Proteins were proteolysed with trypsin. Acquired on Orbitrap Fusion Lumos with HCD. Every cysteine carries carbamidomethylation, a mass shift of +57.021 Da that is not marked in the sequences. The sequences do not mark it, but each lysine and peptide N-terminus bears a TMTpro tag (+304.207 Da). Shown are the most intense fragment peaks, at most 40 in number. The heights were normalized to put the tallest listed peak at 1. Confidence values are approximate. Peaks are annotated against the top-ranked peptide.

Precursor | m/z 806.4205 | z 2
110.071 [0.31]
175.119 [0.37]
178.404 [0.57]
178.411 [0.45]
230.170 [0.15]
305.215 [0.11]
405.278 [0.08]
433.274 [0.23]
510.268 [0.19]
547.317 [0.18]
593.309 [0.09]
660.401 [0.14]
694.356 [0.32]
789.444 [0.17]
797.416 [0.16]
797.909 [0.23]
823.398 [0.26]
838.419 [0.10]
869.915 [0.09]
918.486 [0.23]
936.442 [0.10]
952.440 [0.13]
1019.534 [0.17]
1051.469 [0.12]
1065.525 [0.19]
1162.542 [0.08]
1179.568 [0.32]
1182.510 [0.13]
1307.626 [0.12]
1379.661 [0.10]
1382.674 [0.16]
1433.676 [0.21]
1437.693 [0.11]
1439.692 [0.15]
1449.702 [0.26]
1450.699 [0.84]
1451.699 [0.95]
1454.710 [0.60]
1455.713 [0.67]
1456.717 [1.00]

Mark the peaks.
175.119: y1, 305.215: whole tag, 405.278: a1, 433.274: b1, 547.317: b2, 593.309: y5, 660.401: b3, 694.356: y6, 789.444: b4, 797.416: prec-H2O++, 797.909: prec-NH3++, 823.398: y7, 918.486: b5, 952.440: y8, 1019.534: b6, 1065.525: y9, 1162.542: y10-NH3, 1179.568: y10

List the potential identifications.
QNLEETMSSLR (near certain, 99%)

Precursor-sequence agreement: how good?
Expected m/z 806.4202; deviation +0.4 ppm.

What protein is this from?
Neuron navigator 1 (NAV1, Q8NEY1), residues 270 to 280 (not unique: other genes encoding it, 2).

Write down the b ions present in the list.
b1, b2, b3, b4, b5 and b6.